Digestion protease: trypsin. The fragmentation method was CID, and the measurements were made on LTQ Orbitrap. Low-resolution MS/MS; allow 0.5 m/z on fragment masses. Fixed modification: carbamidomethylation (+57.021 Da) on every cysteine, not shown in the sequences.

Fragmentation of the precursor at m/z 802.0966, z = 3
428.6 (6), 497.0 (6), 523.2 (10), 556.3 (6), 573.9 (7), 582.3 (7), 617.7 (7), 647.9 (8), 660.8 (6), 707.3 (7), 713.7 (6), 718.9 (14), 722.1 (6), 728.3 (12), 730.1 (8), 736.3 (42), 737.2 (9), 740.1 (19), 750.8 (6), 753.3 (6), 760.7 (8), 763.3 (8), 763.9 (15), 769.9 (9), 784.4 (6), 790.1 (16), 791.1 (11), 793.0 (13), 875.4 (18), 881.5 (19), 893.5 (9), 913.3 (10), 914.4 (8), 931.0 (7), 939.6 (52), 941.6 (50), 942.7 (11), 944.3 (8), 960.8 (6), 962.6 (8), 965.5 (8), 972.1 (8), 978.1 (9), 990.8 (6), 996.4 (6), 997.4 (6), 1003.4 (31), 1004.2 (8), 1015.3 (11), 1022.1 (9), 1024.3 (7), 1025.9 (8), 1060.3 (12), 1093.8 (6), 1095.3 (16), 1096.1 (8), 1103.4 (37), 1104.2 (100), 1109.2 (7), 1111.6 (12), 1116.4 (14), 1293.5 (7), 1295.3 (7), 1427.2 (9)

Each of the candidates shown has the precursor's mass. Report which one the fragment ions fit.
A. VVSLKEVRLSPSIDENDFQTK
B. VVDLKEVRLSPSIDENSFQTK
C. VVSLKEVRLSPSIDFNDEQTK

A - VVSLKEVRLSPSIDENDFQTK. Series b and y, matched ions: 15 for A, 6 for B and 13 for C.

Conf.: secure
Ions assigned: 523.2 is y4, 556.3 is b10^2+, 707.3 is y18^3+, 736.3 is y19^3+, 881.5 is y7, 893.5 is b8-H2O, 939.6 is y16^2+, 941.6 is b17^2+, 996.4 is y8, 1003.4 is y17^2+, 1015.3 is b18^2+, 1060.3 is y18^2+, 1103.4 is y19^2+, 1111.6 is b10, 1293.5 is y11